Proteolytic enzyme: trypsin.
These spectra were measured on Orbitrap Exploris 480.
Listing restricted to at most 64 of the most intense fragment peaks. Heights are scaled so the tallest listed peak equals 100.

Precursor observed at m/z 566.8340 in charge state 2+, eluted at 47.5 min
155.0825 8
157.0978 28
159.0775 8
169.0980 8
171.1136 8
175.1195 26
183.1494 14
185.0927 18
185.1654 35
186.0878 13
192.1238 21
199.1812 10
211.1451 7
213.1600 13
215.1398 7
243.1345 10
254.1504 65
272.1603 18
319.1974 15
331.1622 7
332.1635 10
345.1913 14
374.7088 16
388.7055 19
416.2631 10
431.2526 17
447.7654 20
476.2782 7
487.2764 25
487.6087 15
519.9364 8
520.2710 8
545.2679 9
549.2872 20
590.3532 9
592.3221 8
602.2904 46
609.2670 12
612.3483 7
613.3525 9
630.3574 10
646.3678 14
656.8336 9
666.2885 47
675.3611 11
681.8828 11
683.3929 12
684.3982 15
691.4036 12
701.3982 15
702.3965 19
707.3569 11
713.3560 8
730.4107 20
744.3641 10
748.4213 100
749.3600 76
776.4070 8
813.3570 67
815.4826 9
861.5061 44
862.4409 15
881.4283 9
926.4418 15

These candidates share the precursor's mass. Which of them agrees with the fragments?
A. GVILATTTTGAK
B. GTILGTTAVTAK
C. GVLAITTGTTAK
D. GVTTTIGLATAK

Answer: B
Matching the b and y ions to the spectrum gives 1 for A, 9 for B, 2 for C and 3 for D.

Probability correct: 0.99
Fragment ions: 319.1974 is y3 +TAK | 590.3532 is y6 +TAV | 691.4036 is y7 +T | 748.4213 is y8 +G | 374.7088 is y8++ | 861.5061 is y9 +L | 431.2526 is y9++ | 159.0775 is b2 +GT | 272.1603 is b3 +I | 730.4107 is y8-H2O | 254.1504 is b3-H2O | 331.1622 is GTTA internal